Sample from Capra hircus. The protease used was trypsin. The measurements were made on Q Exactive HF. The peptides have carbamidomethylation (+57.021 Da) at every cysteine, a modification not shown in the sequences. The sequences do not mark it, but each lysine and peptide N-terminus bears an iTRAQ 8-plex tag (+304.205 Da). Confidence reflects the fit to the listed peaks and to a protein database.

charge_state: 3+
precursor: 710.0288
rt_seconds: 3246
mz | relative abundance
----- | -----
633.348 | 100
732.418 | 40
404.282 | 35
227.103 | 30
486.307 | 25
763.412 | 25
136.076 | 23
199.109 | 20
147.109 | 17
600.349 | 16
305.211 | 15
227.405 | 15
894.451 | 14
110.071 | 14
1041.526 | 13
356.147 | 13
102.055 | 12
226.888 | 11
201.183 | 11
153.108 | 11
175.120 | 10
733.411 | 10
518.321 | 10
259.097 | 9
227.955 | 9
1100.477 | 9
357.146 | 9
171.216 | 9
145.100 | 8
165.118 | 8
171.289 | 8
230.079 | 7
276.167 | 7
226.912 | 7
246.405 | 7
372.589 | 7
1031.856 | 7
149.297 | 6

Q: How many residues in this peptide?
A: It has 15 residues.

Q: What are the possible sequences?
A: VNDVPEEFMYNPLTR
P(correct): 0.99

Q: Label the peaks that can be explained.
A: 633.348 -> b(3) | 732.418 -> b(4) | 404.282 -> b(1) | 227.103 -> int. PE | 486.307 -> y(4) | 763.412 -> y(6) | 136.076 -> imm. Y | 199.109 -> int. PE-CO | 600.349 -> y(5) | 305.211 -> cleaved tag | 894.451 -> y(7) | 1041.526 -> y(8) | 356.147 -> int. PEE | 102.055 -> imm. E | 175.120 -> y(1) | 518.321 -> b(2) | 230.079 -> int. ND | 276.167 -> y(2)

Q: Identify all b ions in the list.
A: b1, b2, b3 and b4.

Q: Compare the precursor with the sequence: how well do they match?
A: Against the calculated m/z of 710.0277, the error is +1.5 ppm.

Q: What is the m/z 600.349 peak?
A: Ion: y(5). m/z: 600.349. Corresponds to the last 5 residues (NPLTR), charge 1+.